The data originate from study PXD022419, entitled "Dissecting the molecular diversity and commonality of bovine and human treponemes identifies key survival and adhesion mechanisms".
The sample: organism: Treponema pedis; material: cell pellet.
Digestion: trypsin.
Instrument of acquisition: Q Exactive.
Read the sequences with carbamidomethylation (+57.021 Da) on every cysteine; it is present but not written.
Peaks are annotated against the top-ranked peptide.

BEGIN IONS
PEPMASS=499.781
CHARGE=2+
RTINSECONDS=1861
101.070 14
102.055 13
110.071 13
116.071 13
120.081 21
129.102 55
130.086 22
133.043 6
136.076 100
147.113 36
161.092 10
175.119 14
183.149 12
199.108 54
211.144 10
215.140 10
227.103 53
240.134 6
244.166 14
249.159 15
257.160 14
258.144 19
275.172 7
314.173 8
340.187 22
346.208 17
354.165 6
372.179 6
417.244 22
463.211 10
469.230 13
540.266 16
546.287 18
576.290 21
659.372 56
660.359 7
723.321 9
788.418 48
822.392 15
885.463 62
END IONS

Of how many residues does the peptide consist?
9 residues long.

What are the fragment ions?
147.113  y1 +K
275.172  y2 +Q
346.208  y3 +A
417.244  y4 +A
546.287  y5 +E
659.372  y6 +L
788.418  y7 +E
885.463  y8 +P
211.144  b2 +LP
340.187  b3 +E
129.102  y1-H2O
130.086  y1-NH3
257.160  y2-H2O
258.144  y2-NH3
183.149  a2
314.173  internal LEA
354.165  internal ELE-H2O
372.179  internal ELE
469.230  internal PELE
540.266  internal PELEA
101.070  imm(Q)
102.055  imm(E)

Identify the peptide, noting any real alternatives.
- LPELEAAQK | 99%

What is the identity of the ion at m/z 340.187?
m/z 340.187 is labelled b3, which refers to the first 3 residues (LPE), charge 1+.

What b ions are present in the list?
b2 and b3.

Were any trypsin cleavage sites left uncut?
None present.